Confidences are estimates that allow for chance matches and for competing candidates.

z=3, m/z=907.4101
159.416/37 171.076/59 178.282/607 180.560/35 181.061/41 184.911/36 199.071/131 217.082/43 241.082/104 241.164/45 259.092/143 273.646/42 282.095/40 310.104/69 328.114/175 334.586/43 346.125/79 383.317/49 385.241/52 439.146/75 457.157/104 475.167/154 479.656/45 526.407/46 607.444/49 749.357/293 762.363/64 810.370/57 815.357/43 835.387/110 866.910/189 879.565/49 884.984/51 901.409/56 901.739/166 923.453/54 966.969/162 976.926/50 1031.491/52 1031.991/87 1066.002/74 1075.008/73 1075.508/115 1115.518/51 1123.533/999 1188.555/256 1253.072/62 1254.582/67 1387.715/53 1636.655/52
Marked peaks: {"762.363": "y7", "1254.582": "y11", "810.370": "y14++", "866.910": "y15++", "923.453": "y16++", "966.969": "y17++", "1031.491": "y18++", "1075.008": "y19++", "1123.533": "y20++", "835.387": "y22+++", "217.082": "b2", "346.125": "b3", "475.167": "b4", "815.357": "b14++", "1066.002": "y19-H2O++", "199.071": "b2-H2O", "328.114": "b3-H2O", "457.157": "b4-H2O", "901.409": "precursor-H2O+++", "901.739": "precursor-NH3+++", "241.082": "internal EE-H2O", "259.092": "internal EE", "1031.991": "y18++ 13C", "1075.508": "y19++ 13C"}
Putative peptide: ESEEPSESIINNHYDTLGEAQETK
Probability correct: 99%
Mods: none; Molecular formula: C113H174N30O48; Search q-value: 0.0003; Species: Bacillus subtilis; Precursor neutral mass: 2719.208 Da; Residues whose order the peaks leave open: E1-S2, N11-H13, D15-L17, G18-K24

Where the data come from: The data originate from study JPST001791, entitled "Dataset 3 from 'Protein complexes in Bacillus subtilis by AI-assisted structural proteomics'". The sample was taken from Bacillus subtilis subsp. subtilis str. 168. Proteins were subjected to digestion with trypsin. The instrument in this experiment was Orbitrap Fusion Lumos.